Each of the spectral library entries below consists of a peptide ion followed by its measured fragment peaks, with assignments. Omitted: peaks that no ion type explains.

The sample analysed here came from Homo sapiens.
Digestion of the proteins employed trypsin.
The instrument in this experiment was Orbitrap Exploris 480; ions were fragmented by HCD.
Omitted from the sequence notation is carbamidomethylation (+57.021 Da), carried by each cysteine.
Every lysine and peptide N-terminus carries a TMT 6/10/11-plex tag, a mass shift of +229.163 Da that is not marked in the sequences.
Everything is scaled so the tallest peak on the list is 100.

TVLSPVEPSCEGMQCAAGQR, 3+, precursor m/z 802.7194
133.043|18 Imm-C(cam)
157.096|9 int. SP-CO
158.092|3 y1-NH3
167.081|3 int. SP-H2O
169.133|10 int. PV-CO
175.119|21 y1
185.092|9 int. SP
197.128|6 int. PV
230.170|34 whole tag
248.070|4 int. SC
272.070|3 int. CE-H2O
289.097|4 int. QC
290.079|5 int. CE
303.177|3 y2
317.129|4 int. GMQ
327.112|10 int. PSC-H2O
331.218|13 b1
343.172|3 y3-NH3
345.122|4 int. PSC
347.099|8 int. CEG
360.199|18 y3
402.293|6 a2
414.211|3 y4-NH3
430.286|30 b2
431.232|15 y4
446.171|3 int. EGMQ
474.163|7 int. EPSC
502.273|15 y5
515.376|5 a3
531.187|4 int. PSCEG
543.370|44 b3
612.391|46 b4-H2O
630.402|100 b4
645.283|3 y6-NH3
662.306|27 y6
709.446|4 b5-H2O
727.454|4 b5
773.333|6 y7-NH3
790.366|28 y7
798.530|13 a6
826.522|39 b6
921.402|12 y8
927.574|13 a7
955.567|63 b7
961.398|5 y9-NH3
978.424|50 y9
1089.455|5 y10-H2O
1090.444|4 y10-NH3
1107.468|21 y10
1267.498|14 y11
1354.526|16 y12
1434.554|4 y13-NH3
1451.584|29 y13
Certainty: confident, 99%

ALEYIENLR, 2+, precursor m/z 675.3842
112.087|8 Imm-R-NH3
136.076|23 Imm-Y
157.107|3 y1-H2O
158.092|14 y1-NH3
175.119|61 y1
200.139|8 int. NL-CO
226.080|3 int. EN-H2O
228.134|6 int. NL
230.170|87 whole tag
243.134|7 int. LE
244.093|4 int. EN
249.159|4 int. YI-CO
271.176|14 y2-NH3
273.212|27 a1
277.156|3 int. YI
288.202|13 y2
293.114|6 int. EY
301.207|41 b1
314.174|2 y5-NH3²⁺
339.169|3 int. IEN-H2O
357.176|2 int. IEN
385.219|18 y3-NH3
386.297|7 a2
402.245|32 y3
406.198|10 int. LEY
414.291|18 b2
514.262|4 y4-NH3
515.340|8 a3
531.285|7 y4
543.333|78 b3
644.368|11 y5
666.380|7 precursor-H2O²⁺
666.873|5 precursor-NH3²⁺
678.405|12 a4
706.397|100 b4
791.480|9 a5
807.434|42 y6
819.481|45 b5
918.464|5 y7-H2O
920.527|7 a6
936.477|26 y7
948.523|43 b6
1034.568|6 a7
1049.560|38 y8
1062.568|30 b7
Certainty: confident, 99%